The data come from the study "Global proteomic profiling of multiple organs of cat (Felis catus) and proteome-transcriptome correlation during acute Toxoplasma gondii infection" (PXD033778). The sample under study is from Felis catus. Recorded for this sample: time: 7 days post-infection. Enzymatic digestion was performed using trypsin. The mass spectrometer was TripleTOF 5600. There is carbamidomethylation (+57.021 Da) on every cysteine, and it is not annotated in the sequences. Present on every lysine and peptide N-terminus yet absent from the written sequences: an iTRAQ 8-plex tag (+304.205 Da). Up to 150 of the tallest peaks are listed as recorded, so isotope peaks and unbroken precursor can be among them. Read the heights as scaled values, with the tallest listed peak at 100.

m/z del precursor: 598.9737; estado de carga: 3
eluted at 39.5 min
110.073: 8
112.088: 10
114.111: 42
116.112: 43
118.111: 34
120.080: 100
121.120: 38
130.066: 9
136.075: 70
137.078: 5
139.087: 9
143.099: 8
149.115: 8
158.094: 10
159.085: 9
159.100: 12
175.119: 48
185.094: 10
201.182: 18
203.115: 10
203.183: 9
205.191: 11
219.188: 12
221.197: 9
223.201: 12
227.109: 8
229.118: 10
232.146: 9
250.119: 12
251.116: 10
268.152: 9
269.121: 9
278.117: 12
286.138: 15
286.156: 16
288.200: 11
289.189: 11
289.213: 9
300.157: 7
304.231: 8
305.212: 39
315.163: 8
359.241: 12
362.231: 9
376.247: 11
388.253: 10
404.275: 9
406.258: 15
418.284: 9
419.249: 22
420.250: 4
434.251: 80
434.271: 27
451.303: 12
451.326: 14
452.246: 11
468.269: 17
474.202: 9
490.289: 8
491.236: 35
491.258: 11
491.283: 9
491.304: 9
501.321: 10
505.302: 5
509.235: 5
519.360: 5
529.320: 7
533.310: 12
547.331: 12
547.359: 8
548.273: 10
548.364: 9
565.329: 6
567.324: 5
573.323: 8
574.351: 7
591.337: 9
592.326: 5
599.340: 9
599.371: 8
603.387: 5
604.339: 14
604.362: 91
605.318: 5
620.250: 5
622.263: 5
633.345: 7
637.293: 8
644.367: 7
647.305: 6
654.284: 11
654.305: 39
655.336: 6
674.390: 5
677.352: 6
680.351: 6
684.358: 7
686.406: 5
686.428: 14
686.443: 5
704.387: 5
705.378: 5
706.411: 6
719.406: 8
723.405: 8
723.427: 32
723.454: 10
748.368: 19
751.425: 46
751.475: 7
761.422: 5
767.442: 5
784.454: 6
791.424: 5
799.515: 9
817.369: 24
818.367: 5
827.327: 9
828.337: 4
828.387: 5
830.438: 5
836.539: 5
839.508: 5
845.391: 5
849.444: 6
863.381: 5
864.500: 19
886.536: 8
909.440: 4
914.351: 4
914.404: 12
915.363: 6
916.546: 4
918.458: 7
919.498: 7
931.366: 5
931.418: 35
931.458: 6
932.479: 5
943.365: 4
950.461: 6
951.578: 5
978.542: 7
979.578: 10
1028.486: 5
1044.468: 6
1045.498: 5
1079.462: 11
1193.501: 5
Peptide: EIGFINYYGMQR
P(correct): 99%
Modified residues: only the fixed ones; Molecular formula: C75[13C]7H123N20[15N]O22S; Calculated mass: 1793.9077 Da; Precursor mass error: -4.7 ppm; Explained intensity: 42%; Backbone bonds with an ion: 9 of 11; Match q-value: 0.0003; Protein match: TRUD domain-containing protein (PUS7, A0ABI7XI34); Organism: Felis catus; Precursor neutral mass: 1793.899 Da; Order not shown by the fragments: G9-Q11
Fragment matches:
* 114.111 = tag reporter
* 116.112 = tag reporter
* 118.111 = tag reporter
* 121.120 = tag reporter
* 136.075 = immonium Y
* 137.078 = immonium Y isotope
* 158.094 = y1-NH3
* 175.119 = y1
* 286.156 = y2-NH3
* 305.212 = cleaved tag
* 406.258 = a1
* 434.251 = b1
* 474.202 = y4-NH3
* 491.236 = y4
* 529.320 = b2-H2O
* 547.331 = b2
* 604.362 = b3
* 654.305 = y5
* 723.427 = a4
* 751.425 = b4
* 817.369 = y6
* 818.367 = y6 isotope
* 864.500 = b5
* 931.418 = y7
* 978.542 = b6
* 1044.468 = y8